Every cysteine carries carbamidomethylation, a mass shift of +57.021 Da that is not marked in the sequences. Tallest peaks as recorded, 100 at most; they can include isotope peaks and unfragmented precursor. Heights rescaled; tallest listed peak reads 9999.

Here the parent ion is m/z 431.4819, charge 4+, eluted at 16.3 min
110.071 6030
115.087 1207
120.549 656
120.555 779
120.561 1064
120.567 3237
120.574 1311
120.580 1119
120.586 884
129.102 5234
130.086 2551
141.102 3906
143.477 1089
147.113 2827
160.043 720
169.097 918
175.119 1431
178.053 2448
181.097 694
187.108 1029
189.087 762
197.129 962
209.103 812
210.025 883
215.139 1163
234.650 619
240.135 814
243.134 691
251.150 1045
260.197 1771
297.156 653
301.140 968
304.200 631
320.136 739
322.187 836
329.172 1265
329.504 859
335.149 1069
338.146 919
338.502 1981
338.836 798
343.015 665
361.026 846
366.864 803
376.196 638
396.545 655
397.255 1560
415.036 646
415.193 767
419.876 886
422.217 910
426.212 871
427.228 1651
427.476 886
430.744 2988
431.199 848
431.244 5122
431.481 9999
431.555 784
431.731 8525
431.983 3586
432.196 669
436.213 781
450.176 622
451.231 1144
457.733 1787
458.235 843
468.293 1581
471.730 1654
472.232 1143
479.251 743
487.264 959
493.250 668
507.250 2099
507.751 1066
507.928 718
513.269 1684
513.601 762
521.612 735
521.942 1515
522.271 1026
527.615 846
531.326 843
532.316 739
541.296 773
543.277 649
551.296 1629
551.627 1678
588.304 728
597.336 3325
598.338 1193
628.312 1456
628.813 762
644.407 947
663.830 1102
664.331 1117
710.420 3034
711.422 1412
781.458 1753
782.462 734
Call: unidentified

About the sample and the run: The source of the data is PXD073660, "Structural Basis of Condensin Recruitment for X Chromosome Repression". Organism: Caenorhabditis elegans. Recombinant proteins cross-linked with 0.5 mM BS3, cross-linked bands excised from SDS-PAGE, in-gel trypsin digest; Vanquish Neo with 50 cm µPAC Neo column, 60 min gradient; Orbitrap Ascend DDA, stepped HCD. Sample details: treatment: BS3 cross-linking; dose: 0.5 mM BS3; extract: in-gel trypsin digest of cross-linked bands. Protein cleavage by trypsin. Analysis was carried out on Orbitrap Ascend.